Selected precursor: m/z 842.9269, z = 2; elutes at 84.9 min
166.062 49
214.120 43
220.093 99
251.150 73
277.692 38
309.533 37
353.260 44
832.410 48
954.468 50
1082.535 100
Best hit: IHPMAYQLQLQAASN - 85%
Modifications: none; Elemental formula: C74H117N21O22S; Calculated monoisotopic mass: 1683.8403 Da; Error: -0.6 ppm; Explained intensity: 55%; Measured neutral mass: 1683.839 Da; Cleavage: one end was not made by the enzyme
Fragment annotation: 220.093 -> y2+ | 251.150 -> b2+ | 954.468 -> b8+ | 1082.535 -> b9+

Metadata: The sample under study is from Mus musculus. Digestion: trypsin. Instrument: Orbitrap Exploris 480; fragmentation: HCD.